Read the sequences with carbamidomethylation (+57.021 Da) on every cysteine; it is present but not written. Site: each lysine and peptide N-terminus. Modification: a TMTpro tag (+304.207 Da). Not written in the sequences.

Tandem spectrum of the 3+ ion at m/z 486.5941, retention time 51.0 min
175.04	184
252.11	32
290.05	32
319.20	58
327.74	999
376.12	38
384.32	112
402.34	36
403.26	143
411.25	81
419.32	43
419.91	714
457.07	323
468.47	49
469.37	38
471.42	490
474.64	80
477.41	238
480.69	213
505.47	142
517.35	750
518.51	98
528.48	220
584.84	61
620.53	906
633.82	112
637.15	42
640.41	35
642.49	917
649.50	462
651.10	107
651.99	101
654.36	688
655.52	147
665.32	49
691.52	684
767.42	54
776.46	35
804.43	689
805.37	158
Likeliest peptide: AEDALHNLDR 99%
Modifications: only the fixed ones
Molecular formula: C55[13C]7H101N17[15N]2O21
Theoretical neutral mass: 1456.7595 Da
Explained intensity: 85%
Source protein: Serine/arginine-rich splicing factor 10 (Srsf10, Q9R0U0)
Organism: Mus musculus
Precursor neutral mass: 1456.760 Da
Cleavage: one end was not made by the enzyme
Order not fixed by the main ion series: A1-E2
Fragment ions: y(1) 175.04; y(2) 290.05; y(5)++ 327.74; y(6)++ 384.32; y(3) 403.26; y(7)++ 419.91; y(8)-H2O++ 468.47; b(6)++ 471.42; y(8)++ or a(2) 477.41; prec-H2O+++ 480.69; b(2) 505.47; y(4) 517.35; y(4) isotope 518.51; b(7)++ 528.48; b(8)++ 584.84; b(3) 620.53; b(9)-NH3++ or b(9)-H2O++ 633.82; b(9)++ 642.49; y(5) 654.36; y(5) isotope 655.52; b(4) 691.52; y(6) 767.42; b(5) 804.43; b(5) isotope 805.37

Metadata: Organism of origin: Mus musculus. Proteomics part of a multi-omics study of retinal aging across nine genetically diverse mouse strains (C57BL/6J, 129S1/SvImJ, NZO/HlLtJ, WSB/EiJ, CAST/EiJ, PWK/PhJ, NOD/ShiLtJ, A/J, BALB/cJ) at 4, 12 and 18+ months in both sexes. Retinal samples were randomized into TMTpro 16-plex multiplexes with a pooled carrier channel, so each run mixes strains and ages. Sample details: material: retina; mixed conditions: nine mouse strains at 4, 12 and 18 months, both sexes, plus pooled carrier channel. Protein digestion was performed with trypsin. MS/MS on Orbitrap Eclipse, fragmentation by CID. Fragment masses are of low resolution, good to about 0.5 m/z.